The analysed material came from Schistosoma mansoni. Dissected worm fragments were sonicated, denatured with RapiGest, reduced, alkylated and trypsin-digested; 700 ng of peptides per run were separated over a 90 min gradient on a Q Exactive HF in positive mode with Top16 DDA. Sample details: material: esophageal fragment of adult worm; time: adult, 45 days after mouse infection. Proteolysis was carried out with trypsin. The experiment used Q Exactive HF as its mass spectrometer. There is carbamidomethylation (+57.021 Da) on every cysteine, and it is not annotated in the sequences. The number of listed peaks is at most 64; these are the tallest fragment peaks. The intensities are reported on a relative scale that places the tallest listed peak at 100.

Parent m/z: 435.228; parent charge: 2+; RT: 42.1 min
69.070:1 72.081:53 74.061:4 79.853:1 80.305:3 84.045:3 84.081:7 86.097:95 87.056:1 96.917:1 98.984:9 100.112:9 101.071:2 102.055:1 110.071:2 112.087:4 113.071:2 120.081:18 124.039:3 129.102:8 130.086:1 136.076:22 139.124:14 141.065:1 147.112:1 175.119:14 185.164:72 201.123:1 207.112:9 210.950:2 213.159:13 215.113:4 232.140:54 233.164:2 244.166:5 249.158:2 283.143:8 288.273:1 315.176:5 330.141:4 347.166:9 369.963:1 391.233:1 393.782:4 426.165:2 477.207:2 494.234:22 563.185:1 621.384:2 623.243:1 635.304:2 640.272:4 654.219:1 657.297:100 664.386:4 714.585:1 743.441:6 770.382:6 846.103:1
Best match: VIYFDGR (near certain)
Modifications: none
Molecular formula: C41H60N10O11
Share of listed intensity explained: 79%
Precursor neutral mass: 868.441 Da
Interpreted peaks:
72.081	imm(V)
86.097	imm(L/I)
112.087	imm(R-NH3)
120.081	imm(F)
136.076	imm(Y)
175.119	y1
185.164	a2
213.159	b2
215.113	y2-NH3
232.140	y2
330.141	y3-NH3
347.166	y3
426.165	int(YFD)
477.207	y4-NH3
494.234	y4
640.272	y5-NH3
657.297	y5
770.382	y6